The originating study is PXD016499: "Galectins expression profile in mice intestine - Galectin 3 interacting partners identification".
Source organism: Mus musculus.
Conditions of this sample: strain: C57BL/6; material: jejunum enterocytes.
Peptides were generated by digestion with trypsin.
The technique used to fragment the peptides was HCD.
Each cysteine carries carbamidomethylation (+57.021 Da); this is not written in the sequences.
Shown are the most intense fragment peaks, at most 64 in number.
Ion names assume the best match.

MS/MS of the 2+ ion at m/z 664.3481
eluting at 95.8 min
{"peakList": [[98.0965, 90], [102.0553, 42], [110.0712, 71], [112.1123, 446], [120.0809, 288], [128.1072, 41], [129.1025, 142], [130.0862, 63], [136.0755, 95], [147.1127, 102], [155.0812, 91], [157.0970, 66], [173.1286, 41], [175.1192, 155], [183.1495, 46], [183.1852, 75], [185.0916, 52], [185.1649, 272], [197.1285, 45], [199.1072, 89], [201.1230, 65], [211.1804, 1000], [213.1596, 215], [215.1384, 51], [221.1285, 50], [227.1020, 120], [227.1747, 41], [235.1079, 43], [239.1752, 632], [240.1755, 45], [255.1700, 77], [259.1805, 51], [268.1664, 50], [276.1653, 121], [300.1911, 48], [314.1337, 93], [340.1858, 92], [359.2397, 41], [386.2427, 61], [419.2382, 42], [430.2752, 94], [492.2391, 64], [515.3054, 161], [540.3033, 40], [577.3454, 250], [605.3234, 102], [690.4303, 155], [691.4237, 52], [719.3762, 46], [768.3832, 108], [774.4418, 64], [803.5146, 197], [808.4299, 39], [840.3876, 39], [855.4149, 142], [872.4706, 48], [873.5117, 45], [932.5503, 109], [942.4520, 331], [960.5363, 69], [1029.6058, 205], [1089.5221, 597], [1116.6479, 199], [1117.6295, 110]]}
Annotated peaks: 175.1192 -> y(1) +R; 276.1653 -> y(2) +T; 492.2391 -> y(4) +SE; 605.3234 -> y(5) +L; 768.3832 -> y(6) +Y; 855.4149 -> y(7) +S; 942.4520 -> y(8) +S; 1089.5221 -> y(9) +F; 239.1752 -> b(2) +[Delta:H(2)C(2)]-VL; 386.2427 -> b(3) +F; 98.0965 -> a(1); 211.1804 -> a(2); 173.1286 -> internal LS-CO; 201.1230 -> internal LS; 235.1079 -> internal FS; 102.0553 -> imm. E; 120.0809 -> imm. F; 136.0755 -> imm. Y
Matches:
* [Delta:H(2)C(2)]-VLFSSYLSETR (confidence 0.70)
Precursor neutral mass: 1326.682 Da